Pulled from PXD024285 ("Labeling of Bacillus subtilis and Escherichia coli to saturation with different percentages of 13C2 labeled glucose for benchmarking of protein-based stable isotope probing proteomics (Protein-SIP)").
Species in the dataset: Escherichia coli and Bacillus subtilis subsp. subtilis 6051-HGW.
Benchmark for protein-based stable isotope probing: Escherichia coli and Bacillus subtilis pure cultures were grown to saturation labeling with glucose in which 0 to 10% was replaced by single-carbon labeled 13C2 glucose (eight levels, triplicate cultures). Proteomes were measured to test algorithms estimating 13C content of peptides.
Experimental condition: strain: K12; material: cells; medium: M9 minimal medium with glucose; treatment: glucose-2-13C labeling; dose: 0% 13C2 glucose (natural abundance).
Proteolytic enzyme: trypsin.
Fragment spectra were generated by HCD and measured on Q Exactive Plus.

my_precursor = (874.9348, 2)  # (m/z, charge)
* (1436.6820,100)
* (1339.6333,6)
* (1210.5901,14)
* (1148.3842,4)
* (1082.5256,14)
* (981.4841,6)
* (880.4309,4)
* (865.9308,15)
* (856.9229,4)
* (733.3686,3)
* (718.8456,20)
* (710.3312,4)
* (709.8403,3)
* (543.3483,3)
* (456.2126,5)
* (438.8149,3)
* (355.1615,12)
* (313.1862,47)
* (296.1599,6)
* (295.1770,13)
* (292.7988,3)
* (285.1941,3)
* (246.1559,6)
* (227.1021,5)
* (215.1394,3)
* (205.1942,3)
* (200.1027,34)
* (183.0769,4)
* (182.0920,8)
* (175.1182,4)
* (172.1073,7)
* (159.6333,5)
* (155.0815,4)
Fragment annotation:
y1 175.1182
y2 246.1559
y6 733.3686
y7 880.4309
y8 981.4841
y9 1082.5256
y10 1210.5901
y11 1339.6333
y12 1436.6820
y12++ 718.8456
b2 200.1027
b3 313.1862
y12-H2O++ 709.8403
y12-NH3++ 710.3312
b2-H2O 182.0920
b2-NH3 183.0769
b3-H2O 295.1770
b3-NH3 296.1599
a2 172.1073
a3 285.1941
parent-H2O++ 865.9308
int PE 227.1021
int PEQ 355.1615
Candidate sequences:
1) QAIPEQTTFEQMVAR, probability 99%
Monoisotopic mass: 1747.8563 Da; Error: -0.7 ppm; Share of listed intensity explained: 90%; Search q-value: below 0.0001; Organism: Escherichia coli